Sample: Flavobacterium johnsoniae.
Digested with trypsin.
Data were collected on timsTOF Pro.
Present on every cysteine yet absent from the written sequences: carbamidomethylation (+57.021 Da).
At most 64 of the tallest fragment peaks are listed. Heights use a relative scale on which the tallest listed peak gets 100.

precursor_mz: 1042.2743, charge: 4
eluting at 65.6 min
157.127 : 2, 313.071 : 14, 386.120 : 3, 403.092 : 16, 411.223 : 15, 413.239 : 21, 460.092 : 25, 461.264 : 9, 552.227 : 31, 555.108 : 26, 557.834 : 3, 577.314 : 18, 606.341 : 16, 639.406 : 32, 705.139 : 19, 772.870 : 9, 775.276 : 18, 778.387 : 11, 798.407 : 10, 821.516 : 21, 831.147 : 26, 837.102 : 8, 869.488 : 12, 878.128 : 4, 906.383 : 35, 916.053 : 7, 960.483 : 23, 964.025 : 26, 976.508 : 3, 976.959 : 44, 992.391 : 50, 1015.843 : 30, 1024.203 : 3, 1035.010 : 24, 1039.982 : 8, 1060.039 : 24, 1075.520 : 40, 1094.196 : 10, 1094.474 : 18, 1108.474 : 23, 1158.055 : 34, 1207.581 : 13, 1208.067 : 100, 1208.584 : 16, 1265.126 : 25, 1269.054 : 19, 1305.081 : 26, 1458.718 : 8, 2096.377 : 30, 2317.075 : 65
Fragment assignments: y5 606.341, b6 639.406, y7 778.387, b8-H2O 821.516, y21^2 1158.055, y22^2 1207.581
Interpretation: IAIIDILSSYCYNILVDTFGDVPYTEALDIDGHPQPK
Estimated confidence: about even
Also possible: nothing close
Precursor neutral mass: 4165.068 Da